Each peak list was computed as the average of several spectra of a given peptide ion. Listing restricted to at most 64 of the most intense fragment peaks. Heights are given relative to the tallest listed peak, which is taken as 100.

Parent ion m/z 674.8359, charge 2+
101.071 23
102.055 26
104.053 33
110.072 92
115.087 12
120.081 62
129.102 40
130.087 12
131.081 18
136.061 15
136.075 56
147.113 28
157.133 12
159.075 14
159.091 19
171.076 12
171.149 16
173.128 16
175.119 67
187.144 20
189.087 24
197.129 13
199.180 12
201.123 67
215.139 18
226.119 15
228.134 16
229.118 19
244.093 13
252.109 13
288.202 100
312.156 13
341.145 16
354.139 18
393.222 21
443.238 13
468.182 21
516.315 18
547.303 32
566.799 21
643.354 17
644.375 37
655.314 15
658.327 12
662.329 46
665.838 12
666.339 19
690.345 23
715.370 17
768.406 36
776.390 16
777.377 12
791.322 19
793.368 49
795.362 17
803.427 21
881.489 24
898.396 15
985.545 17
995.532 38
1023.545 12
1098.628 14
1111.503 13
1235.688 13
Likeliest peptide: SEHNILFDFAR
Estimated confidence: 99%
PTMs: none | Elemental formula: C61H89N17O18 | Theoretical neutral mass: 1347.6571 Da | Intensity explained: 31% | Taxon: Escherichia coli
Assignments:
110.072: imm. H
175.119: y1+
120.081: imm. F
995.532: y8+
768.406: y6+
102.055: imm. E
189.087: a2+
881.489: y7+
393.222: y3+
566.799: y9++
468.182: b4+
666.339: p-H2O++ 13C
354.139: b3+
655.314: y5+
665.838: p-H2O++

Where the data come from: Source species: Escherichia coli. Precursor fragmentation: HCD.